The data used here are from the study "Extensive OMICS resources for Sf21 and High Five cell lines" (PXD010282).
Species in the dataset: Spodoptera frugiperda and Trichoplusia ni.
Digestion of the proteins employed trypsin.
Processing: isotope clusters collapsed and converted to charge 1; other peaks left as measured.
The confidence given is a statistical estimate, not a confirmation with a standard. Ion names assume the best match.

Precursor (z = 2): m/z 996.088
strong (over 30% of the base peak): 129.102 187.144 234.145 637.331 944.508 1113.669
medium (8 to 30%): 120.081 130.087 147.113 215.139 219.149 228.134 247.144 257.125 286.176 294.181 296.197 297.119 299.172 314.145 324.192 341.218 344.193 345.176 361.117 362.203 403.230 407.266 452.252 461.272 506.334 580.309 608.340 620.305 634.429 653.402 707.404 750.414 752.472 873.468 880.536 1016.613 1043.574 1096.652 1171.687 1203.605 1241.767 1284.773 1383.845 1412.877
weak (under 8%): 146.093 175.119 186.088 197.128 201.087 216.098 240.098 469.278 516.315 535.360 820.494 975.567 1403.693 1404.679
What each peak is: 147.113 y1 | 234.145 y2 | 362.203 y3 | 461.272 y4 | 608.340 y5 | 707.404 y6 | 820.494 y7 | 1016.613 y9 | 1113.669 y10 | 1241.767 y11 | 324.192 b3 | 452.252 b4 | 580.309 b5 | 637.331 b6 | 750.414 b7 | 975.567 b9 | 1171.687 b11 | 1284.773 b12 | 1383.845 b13 | 129.102 y1-H2O | 130.087 y1-NH3 | 344.193 y3-H2O | 345.176 y3-NH3 | 620.305 b6-NH3 | 197.128 a2 | 296.197 a3 | 186.088 internal QG | 216.098 internal QS | 219.149 internal VF-CO | 228.134 internal VQ | 247.144 internal VF | 257.125 internal QQ | 294.181 internal PPV | 299.172 internal QGL | 314.145 internal QQG | 341.218 internal LVQ | 407.266 internal PPVL | 469.278 internal LVQQ | 506.334 internal PPVLV | 653.402 internal PPVLVF | 120.081 Imm-F
Candidate sequences:
1) (pyro)-QLVQQGLKPPVLVFVQSK, probability 0.99
Mods: cyclisation to pyroglutamate on the N-terminus | Chemical formula: C94H155N23O24 | Calculated mass: 1990.1615 Da | Intensity explained: 73% | Cleavages seen: 14 of 17 | Measured neutral mass: 1990.161 Da